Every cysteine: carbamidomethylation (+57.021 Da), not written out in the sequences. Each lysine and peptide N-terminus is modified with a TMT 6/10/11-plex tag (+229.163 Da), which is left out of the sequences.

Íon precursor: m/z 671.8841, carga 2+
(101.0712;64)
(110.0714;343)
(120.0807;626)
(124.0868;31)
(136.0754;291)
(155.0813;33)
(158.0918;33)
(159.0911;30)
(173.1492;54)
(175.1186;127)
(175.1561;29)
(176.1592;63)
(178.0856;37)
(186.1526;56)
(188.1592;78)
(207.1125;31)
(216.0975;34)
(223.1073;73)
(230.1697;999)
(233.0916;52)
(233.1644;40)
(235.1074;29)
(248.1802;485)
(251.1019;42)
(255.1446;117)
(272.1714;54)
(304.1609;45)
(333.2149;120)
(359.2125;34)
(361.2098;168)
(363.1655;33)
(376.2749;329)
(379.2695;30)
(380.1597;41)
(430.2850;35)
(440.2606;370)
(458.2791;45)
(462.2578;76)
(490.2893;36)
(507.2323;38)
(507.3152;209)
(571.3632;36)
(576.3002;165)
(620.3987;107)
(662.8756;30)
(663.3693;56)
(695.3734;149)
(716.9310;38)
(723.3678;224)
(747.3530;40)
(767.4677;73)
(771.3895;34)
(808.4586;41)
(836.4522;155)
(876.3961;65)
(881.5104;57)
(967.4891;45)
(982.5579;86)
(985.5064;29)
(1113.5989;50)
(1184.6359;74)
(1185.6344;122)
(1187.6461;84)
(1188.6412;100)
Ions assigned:
- y1 +K, 376.2749
- y2 +M, 507.3152
- y3 +I, 620.3987
- y4 +F, 767.4677
- y5 +N, 881.5104
- y6 +T, 982.5579
- b1 +M, 361.2098
- b2 +T, 462.2578
- b3 +N, 576.3002
- b4 +F, 723.3678
- b5 +I, 836.4522
- b6 +M, 967.4891
- y2-17, 490.2893
- a1, 333.2149
- a4, 695.3734
- a5, 808.4586
- parent-18^2, 662.8756
- parent-17^2, 663.3693
- int(TNF), 363.1655
- immonium F, 120.0807
- intact tag, 230.1697
Peptide: MTNFIMK
Confidence in the match: 99%
Also possible: nothing close
Molecular formula: C55[13C]8H105N11[15N]2O14S2 | Calculated monoisotopic mass: 1341.7554 Da | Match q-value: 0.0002

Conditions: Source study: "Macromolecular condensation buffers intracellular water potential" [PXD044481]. Organism(s): Mus musculus. Experimental condition: material: primary lung fibroblasts; tmt channels: control, hypoosmotic, hyperosmotic, low temperature, high temperature (duplicates) mixed in one run. Digested with trypsin. Measured on Q Exactive (HCD).